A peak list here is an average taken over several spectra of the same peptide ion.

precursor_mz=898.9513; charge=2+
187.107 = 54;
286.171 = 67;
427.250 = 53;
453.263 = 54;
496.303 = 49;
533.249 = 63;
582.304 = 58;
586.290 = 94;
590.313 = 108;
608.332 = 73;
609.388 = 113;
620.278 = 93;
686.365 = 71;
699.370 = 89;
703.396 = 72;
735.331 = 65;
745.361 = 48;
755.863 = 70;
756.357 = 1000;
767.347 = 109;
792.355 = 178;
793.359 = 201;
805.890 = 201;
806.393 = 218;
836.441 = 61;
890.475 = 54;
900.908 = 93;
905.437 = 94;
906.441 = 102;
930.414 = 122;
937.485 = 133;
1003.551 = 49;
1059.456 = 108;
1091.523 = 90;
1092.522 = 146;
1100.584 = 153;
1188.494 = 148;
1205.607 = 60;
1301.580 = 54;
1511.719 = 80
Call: SVVPLIEEYFSN(deam)GDVK
Certainty: confident, 99%
Could also be: nothing close
Modified residues: deamidation on N12
Formula: C82H125N17O28
Explained intensity: 56%
Bond coverage: 9 of 15
Order taken from the database: S1-V2, P4-L5, N12-K16
Fragment ions: 533.249 [y5], 620.278 [y6], 767.347 [y7], 930.414 [y8], 1059.456 [y9], 1188.494 [y10], 1301.580 [y11], 1511.719 [y13], 756.357 [y13²⁺], 805.890 [y14²⁺], 187.107 [b2], 286.171 [b3], 496.303 [b5], 609.388 [b6], 453.263 [int PLIE], 582.304 [int PLIEE], 745.361 [int PLIEEY], 806.393 [y14²⁺ 13C]

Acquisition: Sample: Zea mays. The technique used to fragment the peptides was CID.